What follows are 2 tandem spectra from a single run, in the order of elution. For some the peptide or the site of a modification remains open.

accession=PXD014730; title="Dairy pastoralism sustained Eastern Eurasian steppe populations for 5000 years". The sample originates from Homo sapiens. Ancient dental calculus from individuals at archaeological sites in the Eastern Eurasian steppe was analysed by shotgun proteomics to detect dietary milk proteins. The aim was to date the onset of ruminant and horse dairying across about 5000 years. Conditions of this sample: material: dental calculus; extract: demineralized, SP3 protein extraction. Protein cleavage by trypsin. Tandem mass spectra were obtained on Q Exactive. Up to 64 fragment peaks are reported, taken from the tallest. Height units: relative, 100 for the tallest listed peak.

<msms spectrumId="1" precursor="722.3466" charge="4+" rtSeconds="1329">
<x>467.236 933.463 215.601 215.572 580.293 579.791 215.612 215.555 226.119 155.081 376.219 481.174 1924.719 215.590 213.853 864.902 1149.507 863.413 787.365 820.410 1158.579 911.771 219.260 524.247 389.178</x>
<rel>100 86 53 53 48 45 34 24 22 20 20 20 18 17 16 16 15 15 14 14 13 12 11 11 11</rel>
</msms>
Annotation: [(376.219, "y4"), (820.410, "y9"), (933.463, "y10 +P[+15.9949]"), (467.236, "y10^2"), (1158.579, "y13 +PGA"), (579.791, "y13^2"), (863.413, "y29^3"), (155.081, "b2 +GP"), (524.247, "b6"), (864.902, "b20^2"), (226.119, "internal PQ"), (580.293, "y13^2 iso1")]
Interpretation: GPSGPQGPGGPP[+15.9949]GPKGNSGEPGAP[+15.9949]GSKGDTGAK
How sure: very low
Alternatives: GPSGPQGP[+15.9949]GGPPGPKGNSGEPGAP[+15.9949]GSKGDTGAK (very low)
Neutral mass: 2885.357 Da

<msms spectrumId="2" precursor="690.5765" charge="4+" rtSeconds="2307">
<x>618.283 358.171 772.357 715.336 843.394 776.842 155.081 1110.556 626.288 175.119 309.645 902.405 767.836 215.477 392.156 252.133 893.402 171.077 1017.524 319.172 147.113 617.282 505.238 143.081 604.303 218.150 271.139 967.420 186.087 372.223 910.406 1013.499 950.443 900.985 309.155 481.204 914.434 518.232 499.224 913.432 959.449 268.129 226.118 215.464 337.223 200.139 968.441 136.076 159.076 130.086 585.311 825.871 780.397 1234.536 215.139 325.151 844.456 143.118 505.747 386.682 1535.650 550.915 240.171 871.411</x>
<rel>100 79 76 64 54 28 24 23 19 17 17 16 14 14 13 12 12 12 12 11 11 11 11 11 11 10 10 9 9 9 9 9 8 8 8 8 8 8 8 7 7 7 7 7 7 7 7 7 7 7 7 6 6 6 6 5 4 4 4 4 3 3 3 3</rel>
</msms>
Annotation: [(175.119, "y1 +R"), (319.172, "y3 +SG"), (505.238, "y5 +GE"), (618.283, "y6 +P[+15.9949]"), (309.645, "y6^2"), (715.336, "y7 +P"), (358.171, "y7^2"), (772.357, "y8 +G"), (386.682, "y8^2"), (843.394, "y9 +A"), (1013.499, "y11 +GL"), (1110.556, "y12 +P"), (604.303, "y13^2 +P"), (186.087, "b2 +QG"), (626.288, "b14^2"), (776.842, "b17^2 +PM[+15.9949]G"), (902.405, "b20^2 +PPG"), (481.204, "b6-NH3"), (910.406, "b10-NH3"), (967.420, "b11-NH3"), (1234.536, "b14-NH3"), (617.282, "b14-H2O^2"), (1535.650, "b17-NH3"), (767.836, "b17-H2O^2"), (893.402, "b20-H2O^2"), (950.443, "b21-NH3^2"), (143.081, "internal P[+15.9949]G-CO"), (155.081, "internal GP"), (159.076, "internal AS"), (171.077, "internal P[+15.9949]G"), (226.118, "internal AGP"), (252.133, "internal GPP"), (268.129, "internal GPP[+15.9949]"), (309.155, "internal GPPG"), (325.151, "internal GPP[+15.9949]G")]
Interpretation: QGPSGASGERGPP[+15.9949]GPM[+15.9949]GPPGLAGPP[+15.9949]GESGR
How sure: very low
Alternatives: QGPSGASGERGPP[+15.9949]GP[+15.9949]MGPPGLAGPP[+15.9949]GESGR (very low)
Neutral mass: 2758.277 Da